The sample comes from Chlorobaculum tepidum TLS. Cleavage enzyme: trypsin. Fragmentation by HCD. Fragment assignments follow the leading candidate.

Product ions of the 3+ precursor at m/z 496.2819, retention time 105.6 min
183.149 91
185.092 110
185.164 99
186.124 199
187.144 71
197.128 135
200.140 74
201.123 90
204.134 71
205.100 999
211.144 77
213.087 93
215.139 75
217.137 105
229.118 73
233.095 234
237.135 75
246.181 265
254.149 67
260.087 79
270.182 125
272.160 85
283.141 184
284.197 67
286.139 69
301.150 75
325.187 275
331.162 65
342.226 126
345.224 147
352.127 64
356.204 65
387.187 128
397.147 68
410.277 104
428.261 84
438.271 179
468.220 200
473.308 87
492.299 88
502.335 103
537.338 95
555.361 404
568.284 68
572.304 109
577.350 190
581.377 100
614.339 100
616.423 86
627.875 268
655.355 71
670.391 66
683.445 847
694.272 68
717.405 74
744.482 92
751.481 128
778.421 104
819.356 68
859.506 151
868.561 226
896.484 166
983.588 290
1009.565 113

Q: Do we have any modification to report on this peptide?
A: No modifications to list.

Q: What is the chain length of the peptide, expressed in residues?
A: 14 residues.

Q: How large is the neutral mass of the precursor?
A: (m/z − 1.00728) × 3 = 1485.824 Da.

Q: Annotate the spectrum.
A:
246.181  y2
473.308  y4
683.445  y6
342.226  y6 2+
868.561  y8
983.588  y9
492.299  y9 2+
577.350  y11 2+
627.875  y12 2+
233.095  b2
205.100  a2
254.149  int. TGL-H2O
272.160  int. TGL
286.139  int. GLD
301.150  int. DGK
325.187  int. PLN
387.187  int. TGLD
438.271  int. PLNI
537.338  int. PLNIV

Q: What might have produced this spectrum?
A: TMTGLDGKPLNIVK (prob. 99%)

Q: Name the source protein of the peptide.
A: Agmatine deiminase (CT1508, Q8KCB6), residues 255 to 268.

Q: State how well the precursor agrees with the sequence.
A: We calculate m/z 496.2814, so the error is +0.9 ppm.

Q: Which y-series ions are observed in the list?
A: y2, y4, y6, y8, y9, y11 and y12.

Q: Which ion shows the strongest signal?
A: Peak m/z 205.100 -> a2: the first 2 residues (TM), charge 1+, minus CO.